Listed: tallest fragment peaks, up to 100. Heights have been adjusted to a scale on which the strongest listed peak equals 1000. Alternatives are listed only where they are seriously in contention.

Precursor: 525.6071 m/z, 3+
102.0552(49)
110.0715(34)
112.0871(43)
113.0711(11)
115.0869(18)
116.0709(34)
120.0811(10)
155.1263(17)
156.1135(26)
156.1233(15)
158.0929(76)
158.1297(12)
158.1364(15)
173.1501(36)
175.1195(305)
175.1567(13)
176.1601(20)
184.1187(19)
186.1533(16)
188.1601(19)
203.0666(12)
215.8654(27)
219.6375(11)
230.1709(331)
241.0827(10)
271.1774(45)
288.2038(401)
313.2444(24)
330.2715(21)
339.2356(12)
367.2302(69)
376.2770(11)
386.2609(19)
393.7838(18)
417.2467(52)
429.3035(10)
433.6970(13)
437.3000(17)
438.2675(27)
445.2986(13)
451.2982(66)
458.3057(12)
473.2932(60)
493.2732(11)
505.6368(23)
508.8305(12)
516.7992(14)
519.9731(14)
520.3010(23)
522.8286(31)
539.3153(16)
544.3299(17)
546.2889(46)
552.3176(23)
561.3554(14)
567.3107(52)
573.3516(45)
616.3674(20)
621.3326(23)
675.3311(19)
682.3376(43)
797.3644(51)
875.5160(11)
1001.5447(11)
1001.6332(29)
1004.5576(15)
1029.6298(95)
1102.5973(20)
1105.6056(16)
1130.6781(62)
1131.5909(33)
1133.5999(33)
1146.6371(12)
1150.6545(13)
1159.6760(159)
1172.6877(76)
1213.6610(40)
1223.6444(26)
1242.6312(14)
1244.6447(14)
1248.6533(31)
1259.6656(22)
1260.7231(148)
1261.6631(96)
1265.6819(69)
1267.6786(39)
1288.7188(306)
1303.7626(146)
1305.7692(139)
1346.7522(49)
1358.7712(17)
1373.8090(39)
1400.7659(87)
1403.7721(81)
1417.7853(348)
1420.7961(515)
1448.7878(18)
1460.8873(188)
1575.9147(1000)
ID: (tmt)-HAEDDSK(tmt)IDS
Est. probability: 90%
PTMs: a TMT 6/10/11-plex tag on the N-terminus and a TMT 6/10/11-plex tag on K7; Calculated monoisotopic mass: 1573.7990 Da; Mass error: +0.3 ppm; Explained intensity: 12%; Backbone bonds with an ion: 6 of 9; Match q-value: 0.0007; Taxon: Homo sapiens
What each peak is: {"imm. E": 102.0552, "imm. H": 110.0715, "b1^2": 184.1187, "y2-H2O": 203.0666, "b2^2": 219.6375, "intact tag": 230.1709, "a1": 339.2356, "b1": 367.2302, "b6-H2O^2": 433.6970, "b2": 438.2675, "a3": 539.3153, "b3": 567.3107, "b7^2": 621.3326, "b4": 682.3376, "b5": 797.3644, "b7-H2O": 1223.6444}

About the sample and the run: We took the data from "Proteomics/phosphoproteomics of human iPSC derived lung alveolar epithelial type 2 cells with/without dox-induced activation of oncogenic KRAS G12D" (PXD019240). Sample from Homo sapiens. Recorded for this sample: strain: iPSC line with NKX2-1 GFP and SFTPC tdTomato reporters; material: iPSC-derived alveolar epithelial type 2 cells; genotype: doxycycline-inducible KRAS G12D in AAVS1; extract: whole proteome; tmt mix: doxycycline vs vehicle. The enzyme used for digestion was trypsin. Mass spectrometer used: Q Exactive HF-X. Fragment peaks have been charge-reduced to 1+ wherever their charge could be determined.